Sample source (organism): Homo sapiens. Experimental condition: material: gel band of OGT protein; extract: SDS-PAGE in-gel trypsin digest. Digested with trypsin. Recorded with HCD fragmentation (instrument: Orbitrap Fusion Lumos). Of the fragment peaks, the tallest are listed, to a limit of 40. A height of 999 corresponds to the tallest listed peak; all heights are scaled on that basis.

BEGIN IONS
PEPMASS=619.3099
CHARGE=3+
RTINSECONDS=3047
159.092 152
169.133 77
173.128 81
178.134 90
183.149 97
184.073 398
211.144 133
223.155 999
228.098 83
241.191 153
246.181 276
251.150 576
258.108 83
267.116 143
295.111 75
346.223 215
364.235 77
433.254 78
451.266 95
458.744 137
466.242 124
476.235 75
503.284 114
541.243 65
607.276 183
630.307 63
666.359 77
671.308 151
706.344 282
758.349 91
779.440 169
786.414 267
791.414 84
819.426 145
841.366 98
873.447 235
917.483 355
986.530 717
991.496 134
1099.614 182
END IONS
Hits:
#1 MYVFGGWVPLVMDDVK, probability 99%
Mods: none; Formula: C88H130N18O22S2; Monoisotopic mass: 1854.9048 Da; Mass error: +1.6 ppm; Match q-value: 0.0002; Protein match: Host cell factor 1 (HCFC1, P51610); Position in protein: 267-282; Protein's organism: Homo sapiens; Measured neutral mass: 1854.908 Da; Order not shown by the fragments: M1-Y2, V3-F4, G5-W7, V15-K16
Annotated peaks: 246.181 y2; 476.235 y4; 607.276 y5; 706.344 y6; 819.426 y7; 458.744 y8++; 295.111 b2; 541.243 b4; 841.366 b7; 267.116 a2; 671.308 int(PLVMDD); 159.092 W immonium